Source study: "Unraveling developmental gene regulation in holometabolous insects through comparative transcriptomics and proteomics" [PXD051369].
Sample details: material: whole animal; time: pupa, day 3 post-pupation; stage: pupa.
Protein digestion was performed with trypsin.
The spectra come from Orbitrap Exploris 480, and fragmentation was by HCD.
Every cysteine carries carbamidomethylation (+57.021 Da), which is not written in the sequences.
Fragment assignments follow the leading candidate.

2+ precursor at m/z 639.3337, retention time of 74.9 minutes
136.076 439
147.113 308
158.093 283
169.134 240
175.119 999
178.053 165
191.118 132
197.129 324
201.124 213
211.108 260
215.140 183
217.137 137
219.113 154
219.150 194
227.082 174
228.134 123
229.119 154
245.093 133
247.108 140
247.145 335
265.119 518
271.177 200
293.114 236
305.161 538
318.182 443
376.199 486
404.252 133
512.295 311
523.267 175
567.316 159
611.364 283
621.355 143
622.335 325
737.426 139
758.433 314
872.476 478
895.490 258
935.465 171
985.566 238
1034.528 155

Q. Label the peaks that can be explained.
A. imm Y at 136.076, y1-NH3+ at 158.093, y1+ at 175.119, a2+ at 265.119, y2-NH3+ at 271.177, b2+ at 293.114, y4+ at 512.295, y5+ at 611.364, y6+ at 758.433, y7+ at 872.476, y8+ at 985.566

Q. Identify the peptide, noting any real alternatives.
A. EYLNFVSHIR
Confidence: 99%
Competing matches: none close

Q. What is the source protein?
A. Uncharacterized protein (101735385, A0A8R2C6N2), residues 169 to 178.